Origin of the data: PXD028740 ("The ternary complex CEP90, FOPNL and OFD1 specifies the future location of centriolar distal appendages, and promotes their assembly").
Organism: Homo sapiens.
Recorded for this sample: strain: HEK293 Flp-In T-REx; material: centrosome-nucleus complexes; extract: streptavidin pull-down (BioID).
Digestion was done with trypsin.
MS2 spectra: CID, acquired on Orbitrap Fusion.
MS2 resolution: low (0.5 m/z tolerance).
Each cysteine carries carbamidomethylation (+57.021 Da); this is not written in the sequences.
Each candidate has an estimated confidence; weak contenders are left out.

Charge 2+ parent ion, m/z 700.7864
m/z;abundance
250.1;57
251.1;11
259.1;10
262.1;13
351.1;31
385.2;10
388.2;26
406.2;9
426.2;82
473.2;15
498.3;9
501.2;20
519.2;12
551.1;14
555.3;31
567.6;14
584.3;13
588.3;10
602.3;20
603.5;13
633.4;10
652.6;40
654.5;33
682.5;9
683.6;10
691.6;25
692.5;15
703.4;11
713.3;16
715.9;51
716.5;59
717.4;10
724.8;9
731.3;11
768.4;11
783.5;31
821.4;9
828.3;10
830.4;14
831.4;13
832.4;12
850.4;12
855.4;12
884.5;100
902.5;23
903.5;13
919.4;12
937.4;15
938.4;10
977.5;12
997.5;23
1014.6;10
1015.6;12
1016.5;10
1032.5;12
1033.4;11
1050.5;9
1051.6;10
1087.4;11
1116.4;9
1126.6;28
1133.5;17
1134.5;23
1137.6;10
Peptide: VTDETSGCSLTCA
Estimated confidence: confident
PTMs: only the fixed ones; Chemical formula: C53H89N15O25S2; Calculated mass: 1399.5595 Da; Share of listed intensity explained: 20%; Backbone bonds with an ion: 6 of 12; Organism: Homo sapiens; Precursor neutral mass: 1399.558 Da; Cleavage: one end was not made by the enzyme; Order not fixed by the main ion series: V1-T5, G7-C8, C12-A13
What each peak is: {"y2+": 250.1, "y3+": 351.1, "y5+": 551.1, "y7+": 768.4, "y8+": 855.4, "b6+": 633.4, "b8+": 850.4, "b9+": 937.4, "b10+": 1050.5, "b9-H2O+": 919.4, "b10-H2O+": 1032.5, "b11-H2O+": 1133.5, "precursor-H2O++": 691.6, "b9+ isotope": 938.4}